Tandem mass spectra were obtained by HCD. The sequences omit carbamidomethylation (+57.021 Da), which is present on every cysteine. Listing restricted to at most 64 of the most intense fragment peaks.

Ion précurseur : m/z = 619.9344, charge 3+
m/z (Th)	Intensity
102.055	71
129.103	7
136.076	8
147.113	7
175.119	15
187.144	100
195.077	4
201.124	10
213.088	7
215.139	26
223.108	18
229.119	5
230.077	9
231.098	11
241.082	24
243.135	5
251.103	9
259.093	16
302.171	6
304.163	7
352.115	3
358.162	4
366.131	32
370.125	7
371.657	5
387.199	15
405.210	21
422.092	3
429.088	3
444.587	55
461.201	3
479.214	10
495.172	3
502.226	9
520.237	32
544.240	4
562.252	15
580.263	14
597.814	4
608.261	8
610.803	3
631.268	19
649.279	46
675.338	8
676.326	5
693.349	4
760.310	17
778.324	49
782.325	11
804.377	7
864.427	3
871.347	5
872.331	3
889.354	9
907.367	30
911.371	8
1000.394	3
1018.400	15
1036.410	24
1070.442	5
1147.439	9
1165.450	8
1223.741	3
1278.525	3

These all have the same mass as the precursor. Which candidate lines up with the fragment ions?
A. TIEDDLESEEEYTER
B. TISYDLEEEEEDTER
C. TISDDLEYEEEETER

B; TISYDLEEEEEDTER. b and y ions with a match: 4 for A, 14 for B and 6 for C.

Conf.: 0.99
Annotated peaks:
- 187.14: a2
- 102.06: immonium E
- 778.32: y6
- 649.28: y5
- 520.24: y4
- 366.13: internal-SYD
- 907.37: y7
- 215.14: b2
- 1036.41: y8
- 241.08: internal-EE-H2O
- 405.21: y3
- 631.27: y5-H2O
- 223.11: internal-SY-CO
- 760.31: y6-H2O
- 259.09: internal-EE
- 562.25: b5-H2O
- 1018.40: y8-H2O
- 175.12: y1
- 387.20: y3-H2O
- 580.26: b5
- 231.10: internal-TE
- 201.12: internal-IS
- 479.21: internal-ISYD
- 889.35: y7-H2O
- 1147.44: y9-H2O
- 502.23: y4-H2O
- 251.10: internal-SY
- 675.34: b6-H2O
- 1165.45: y9
- 136.08: immonium Y
- 304.16: y2
- 804.38: b7-H2O
- 213.09: internal-TE-H2O
- 302.17: b3
- 243.14: internal-LE
- 229.12: internal-DL
- 693.35: b6
- 358.16: internal-DLE
- 1278.53: y10